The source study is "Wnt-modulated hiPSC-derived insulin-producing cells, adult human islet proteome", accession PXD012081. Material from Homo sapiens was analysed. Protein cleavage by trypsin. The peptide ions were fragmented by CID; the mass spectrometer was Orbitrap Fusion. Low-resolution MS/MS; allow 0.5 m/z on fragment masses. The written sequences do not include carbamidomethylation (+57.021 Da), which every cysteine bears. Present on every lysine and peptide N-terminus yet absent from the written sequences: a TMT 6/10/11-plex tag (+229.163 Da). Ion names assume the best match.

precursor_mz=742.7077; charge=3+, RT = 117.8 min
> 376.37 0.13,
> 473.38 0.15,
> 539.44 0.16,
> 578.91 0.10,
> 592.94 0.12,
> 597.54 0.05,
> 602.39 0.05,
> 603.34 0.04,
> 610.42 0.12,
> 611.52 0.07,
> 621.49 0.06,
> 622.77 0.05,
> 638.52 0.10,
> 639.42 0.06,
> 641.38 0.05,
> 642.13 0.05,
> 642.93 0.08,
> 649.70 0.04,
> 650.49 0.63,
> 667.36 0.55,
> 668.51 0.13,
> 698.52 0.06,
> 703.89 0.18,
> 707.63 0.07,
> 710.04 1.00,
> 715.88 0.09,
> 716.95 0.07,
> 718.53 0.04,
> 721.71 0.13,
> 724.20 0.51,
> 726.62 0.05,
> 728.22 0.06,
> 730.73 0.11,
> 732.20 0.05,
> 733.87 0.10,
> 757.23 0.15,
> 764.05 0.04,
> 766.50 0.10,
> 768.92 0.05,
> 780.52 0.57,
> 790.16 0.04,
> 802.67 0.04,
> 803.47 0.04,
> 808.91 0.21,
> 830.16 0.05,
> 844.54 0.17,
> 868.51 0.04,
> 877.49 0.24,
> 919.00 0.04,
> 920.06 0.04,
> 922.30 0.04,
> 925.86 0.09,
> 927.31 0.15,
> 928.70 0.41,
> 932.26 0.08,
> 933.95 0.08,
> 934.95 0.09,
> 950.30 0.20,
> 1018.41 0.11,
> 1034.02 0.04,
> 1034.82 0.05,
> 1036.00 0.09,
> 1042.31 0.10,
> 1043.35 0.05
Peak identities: y(1) +K 376.37 | y(2) +Y 539.44 | y(3) +A 610.42 | y(4) +G 667.36 | y(5) +L 780.52 | y(6) +F 927.31 | b(3) +EWG 602.39 | b(6) +TSC 950.30 | b(8)++ +PH 592.94 | b(9)++ +D 650.49 | b(10)++ +F 724.20 | b(12)++ +LG 808.91 | b(13)++ +A 844.54 | y(10)-H2O++ 710.04 | y(4) iso1 668.51
Likeliest peptide: EWGTSCPHDFLGAYK
ID confidence: 99%
Modifications: only the fixed ones
Formula: C96[13C]8H150N22[15N]2O28S
Precursor mass error: +1.4 ppm
Matched intensity: 54%
Cleavages seen: 9 of 14
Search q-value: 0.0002
Source protein: Uncharacterized protein C1orf50 (C1orf50, Q9BV19)
Precursor neutral mass: 2225.101 Da
Order taken from the database: E1-G3, T4-C6, P7-H8